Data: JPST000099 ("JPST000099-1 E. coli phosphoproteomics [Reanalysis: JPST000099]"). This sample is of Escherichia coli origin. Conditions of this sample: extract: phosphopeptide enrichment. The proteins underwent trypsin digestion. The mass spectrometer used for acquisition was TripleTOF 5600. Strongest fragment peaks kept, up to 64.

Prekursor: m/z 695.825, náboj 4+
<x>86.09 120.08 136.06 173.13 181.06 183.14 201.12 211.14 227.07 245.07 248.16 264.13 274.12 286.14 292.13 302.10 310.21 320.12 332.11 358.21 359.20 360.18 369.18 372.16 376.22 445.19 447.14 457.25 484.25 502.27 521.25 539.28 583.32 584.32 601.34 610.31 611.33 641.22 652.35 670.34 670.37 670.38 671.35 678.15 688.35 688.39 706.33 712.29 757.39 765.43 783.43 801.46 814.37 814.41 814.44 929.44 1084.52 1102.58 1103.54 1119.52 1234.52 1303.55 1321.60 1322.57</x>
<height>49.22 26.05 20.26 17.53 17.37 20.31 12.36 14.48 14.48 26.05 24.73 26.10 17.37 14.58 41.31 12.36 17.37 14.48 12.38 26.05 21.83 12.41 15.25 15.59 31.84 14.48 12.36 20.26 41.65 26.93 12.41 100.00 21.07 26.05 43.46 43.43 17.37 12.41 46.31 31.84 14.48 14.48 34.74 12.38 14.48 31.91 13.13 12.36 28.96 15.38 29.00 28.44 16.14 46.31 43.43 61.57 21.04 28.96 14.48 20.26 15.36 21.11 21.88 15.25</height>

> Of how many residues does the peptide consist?
24 residues in total.

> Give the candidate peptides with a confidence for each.
QYPIVSIEDGLDESDW(kyn)DGFAYQTK
Conf.: fairly confident

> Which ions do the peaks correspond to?
539.28 [y4]; 929.44 [y8]; 86.09 [Imm-L/I]; 814.41 [y7]; 601.34 [b5]; 610.31 [y5]; 484.25 [b4-H2O]; 292.13 [b2]; 671.35 [b6-NH3]; 376.22 [y3]; 783.43 [b7-H2O]; 757.39 [y6]; 801.46 [b7]; 502.27 [b4]; 264.13 [a2]; 120.08 [Imm-F]; 358.21 [y3-H2O]; 584.32 [b5-NH3]; 248.16 [y2]; 1303.55 [y11-H2O]; 583.32 [b5-H2O]; 1084.52 [b10-H2O]; 1119.52 [y9]; 173.13 [SI-CO internal]; 274.12 [b2-H2O]; 310.21 [PIV internal]; 372.16 [b3-NH3]; 1234.52 [y10]; 320.12 [DGF internal]; 445.19 [SIED internal]; 670.37 [b6-H2O]; 201.12 [SI internal]; 302.10 [EDG internal]

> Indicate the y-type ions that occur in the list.
y2, y3, y4, y5, y6, y7, y8, y9 and y10.